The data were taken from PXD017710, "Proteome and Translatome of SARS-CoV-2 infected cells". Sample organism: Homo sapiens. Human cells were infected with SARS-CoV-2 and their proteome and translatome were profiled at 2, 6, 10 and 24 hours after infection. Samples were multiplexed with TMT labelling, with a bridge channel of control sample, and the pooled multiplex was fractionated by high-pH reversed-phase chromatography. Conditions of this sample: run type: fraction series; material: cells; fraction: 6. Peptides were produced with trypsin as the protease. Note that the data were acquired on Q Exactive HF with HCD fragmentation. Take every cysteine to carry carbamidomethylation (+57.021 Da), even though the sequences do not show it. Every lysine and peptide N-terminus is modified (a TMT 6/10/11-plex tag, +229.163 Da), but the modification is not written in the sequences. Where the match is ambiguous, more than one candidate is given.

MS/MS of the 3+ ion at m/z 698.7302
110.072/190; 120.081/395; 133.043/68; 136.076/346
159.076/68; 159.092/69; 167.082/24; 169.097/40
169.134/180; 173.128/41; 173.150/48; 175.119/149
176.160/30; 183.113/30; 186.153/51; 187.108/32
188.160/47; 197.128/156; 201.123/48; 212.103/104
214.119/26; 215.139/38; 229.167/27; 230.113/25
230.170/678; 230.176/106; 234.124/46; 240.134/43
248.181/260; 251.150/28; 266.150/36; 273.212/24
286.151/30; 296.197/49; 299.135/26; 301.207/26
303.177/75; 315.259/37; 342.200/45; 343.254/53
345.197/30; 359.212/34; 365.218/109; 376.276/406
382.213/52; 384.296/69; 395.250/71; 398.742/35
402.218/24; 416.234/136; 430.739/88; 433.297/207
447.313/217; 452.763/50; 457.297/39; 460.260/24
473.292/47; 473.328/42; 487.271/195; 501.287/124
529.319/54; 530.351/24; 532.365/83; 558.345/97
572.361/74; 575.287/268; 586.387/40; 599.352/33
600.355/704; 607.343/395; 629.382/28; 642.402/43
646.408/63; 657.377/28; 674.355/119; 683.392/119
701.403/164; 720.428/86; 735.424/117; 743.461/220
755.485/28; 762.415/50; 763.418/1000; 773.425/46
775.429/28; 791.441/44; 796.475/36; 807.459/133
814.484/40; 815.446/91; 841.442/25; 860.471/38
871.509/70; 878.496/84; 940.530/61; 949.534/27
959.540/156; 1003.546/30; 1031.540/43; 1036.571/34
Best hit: ADALYPVVSAASICAK
P(correct): 99%
PTMs: only the fixed ones
Formula: C88[13C]8H158N20[15N]2O27S
Calculated mass: 2093.1597 Da
Intensity explained: 49%
Backbone bonds with an ion: 15 of 15
Protein: Ribonuclease H2 subunit A (RNASEH2A, O75792)
Order taken from the database: none
Interpreted peaks:
376.276 → y1
447.313 → y2
607.343 → y3
720.428 → y4
807.459 → y5
878.496 → y6
949.534 → y7
1036.571 → y8
301.207 → b1
416.234 → b2
487.271 → b3
600.355 → b4
763.418 → b5
860.471 → b6
959.540 → b7
657.377 → y11-H2O²⁺
273.212 → a1
572.361 → a4
735.424 → a5
212.103 → internal-SAA-H2O
230.113 → internal-SAA
296.197 → internal-PVV
133.043 → C(cam) immonium
136.076 → Y immonium
230.170 → intact tag